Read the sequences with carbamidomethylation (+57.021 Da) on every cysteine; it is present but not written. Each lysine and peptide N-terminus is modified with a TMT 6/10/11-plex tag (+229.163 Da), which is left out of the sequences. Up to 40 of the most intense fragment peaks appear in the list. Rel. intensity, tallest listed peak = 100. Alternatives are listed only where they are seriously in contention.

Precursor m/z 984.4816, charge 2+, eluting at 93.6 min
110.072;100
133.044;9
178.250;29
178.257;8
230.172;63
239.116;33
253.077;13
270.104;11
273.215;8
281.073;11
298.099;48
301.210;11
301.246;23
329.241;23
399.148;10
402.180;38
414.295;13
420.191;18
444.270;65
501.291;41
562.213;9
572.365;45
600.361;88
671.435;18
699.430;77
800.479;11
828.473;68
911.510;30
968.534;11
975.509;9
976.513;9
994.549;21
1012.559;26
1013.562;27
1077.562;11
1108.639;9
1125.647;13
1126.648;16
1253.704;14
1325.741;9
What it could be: {"VDGVVEM[+15.9949]TLQACHTY": "secure, 99%"}
Modifications: oxidation on M7 | Elemental formula: C81[13C]4H135N20[15N]O28S2 | Calculated mass: 1966.9331 Da | Share of listed intensity explained: 86% | Protein match: 2-hydroxyglutaryl-CoA dehydratase D-component (Dhaf_3912, B8FSD9) | Taxon: Desulfitobacterium hafniense | Residues whose order the peaks leave open: T8-C12, H13-Y15
Identified fragments: 420.19 = y3; 329.24 = b1; 444.27 = b2; 501.29 = b3; 600.36 = b4; 699.43 = b5; 828.47 = b6; 975.51 = b7; 402.18 = y3-H2O; 562.21 = y4-H2O; 911.51 = b7-CH4SO; 1012.56 = b8-CH4SO; 1125.65 = b9-CH4SO; 1253.70 = b10-CH4SO; 301.25 = a1; 572.37 = a4; 671.44 = a5; 800.48 = a6; 239.12 = internal HT; 270.10 = internal CH-CO; 298.10 = internal CH; 399.15 = internal CHT; 110.07 = H immonium; 133.04 = C(cam) immonium; 230.17 = whole tag; 976.51 = b7 13C; 1013.56 = b8-CH4SO 13C; 1126.65 = b9-CH4SO 13C

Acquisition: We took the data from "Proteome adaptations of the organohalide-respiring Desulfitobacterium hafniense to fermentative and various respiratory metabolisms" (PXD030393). The sample was taken from Desulfitobacterium hafniense DCB-2. Sample conditions: strain: DCB-2; material: cells; extract: OFF-Gel peptide fraction; fraction: 01. Protease for the digest: trypsin. Setup: Orbitrap Fusion Lumos, HCD.